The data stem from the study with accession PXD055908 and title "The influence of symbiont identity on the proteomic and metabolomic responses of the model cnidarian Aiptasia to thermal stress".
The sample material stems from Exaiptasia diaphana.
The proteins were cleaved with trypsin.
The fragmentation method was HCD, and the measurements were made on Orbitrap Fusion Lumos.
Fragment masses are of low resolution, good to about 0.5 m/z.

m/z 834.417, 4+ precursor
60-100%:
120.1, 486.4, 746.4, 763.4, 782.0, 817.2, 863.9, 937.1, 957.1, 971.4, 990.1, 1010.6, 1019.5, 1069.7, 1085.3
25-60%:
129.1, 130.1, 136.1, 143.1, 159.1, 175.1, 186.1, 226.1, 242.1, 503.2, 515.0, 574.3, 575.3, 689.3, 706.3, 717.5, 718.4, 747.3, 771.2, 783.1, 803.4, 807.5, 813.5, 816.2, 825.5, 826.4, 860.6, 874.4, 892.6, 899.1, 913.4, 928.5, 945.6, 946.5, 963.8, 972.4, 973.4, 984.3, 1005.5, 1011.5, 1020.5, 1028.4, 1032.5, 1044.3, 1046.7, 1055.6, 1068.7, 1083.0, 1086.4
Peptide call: [+57.0215]-KYLDEDTVYHLQPSGSFVIGGPQGDAGLTGR
Confidence: 30%
Could also be: KYLDE[+57.0215]DTVYHLQPSGSFVIGGPQGDAGLTGR, 10%; KYLD[+57.0215]EDTVYHLQPSGSFVIGGPQGDAGLTGR, 10%; KYLDEDTVYH[+57.0215]LQPSGSFVIGGPQGDAGLTGR, 10%
Too few site-determining ions to place the modification firmly.
Peak labels for the leading candidate:
175.1,y1
503.2,y5
574.3,y6
689.3,y7
746.4,y8
874.4,y9
971.4,y10
1028.4,y11
1085.3,y12
186.1,b1
706.3,b5
782.0,b12++
1019.5,b17++
120.1,Imm-F
136.1,Imm-Y
747.3,y8 iso1
972.4,y10 iso1
1086.4,y12 iso1